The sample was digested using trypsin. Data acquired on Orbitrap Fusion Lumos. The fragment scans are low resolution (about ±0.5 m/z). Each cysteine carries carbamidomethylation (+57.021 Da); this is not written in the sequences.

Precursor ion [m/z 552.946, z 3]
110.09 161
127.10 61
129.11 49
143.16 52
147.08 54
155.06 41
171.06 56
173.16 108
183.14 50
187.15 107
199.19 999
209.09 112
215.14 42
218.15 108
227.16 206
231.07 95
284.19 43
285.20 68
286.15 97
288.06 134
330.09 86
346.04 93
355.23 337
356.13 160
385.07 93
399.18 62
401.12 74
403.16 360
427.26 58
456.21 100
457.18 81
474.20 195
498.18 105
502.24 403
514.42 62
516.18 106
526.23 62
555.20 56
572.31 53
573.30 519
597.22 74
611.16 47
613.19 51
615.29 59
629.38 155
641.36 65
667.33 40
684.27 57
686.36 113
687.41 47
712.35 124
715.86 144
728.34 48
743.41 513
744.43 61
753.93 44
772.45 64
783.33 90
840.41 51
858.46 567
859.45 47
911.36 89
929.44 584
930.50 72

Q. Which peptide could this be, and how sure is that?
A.
* LLGDDDVADGLAFHAK (0.99)

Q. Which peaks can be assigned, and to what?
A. 199.19 (a2), 929.44 (y9), 858.46 (y8), 573.30 (y5), 743.41 (y7), 502.24 (y4), 355.23 (y3), 227.16 (b2), 110.09 (imm H), 629.38 (b6), 715.86 (y14^2+), 686.36 (y6), 209.09 (b2-H2O), 218.15 (y2), 456.21 (y9-H2O^2+), 930.50 (y9 13C), 772.45 (y15^2+), 399.18 (b4), 744.43 (y7 13C), 147.08 (y1), 572.31 (y11^2+), 840.41 (y8-H2O), 129.11 (y1-H2O), 728.34 (b7), 859.45 (y8 13C), 284.19 (b3)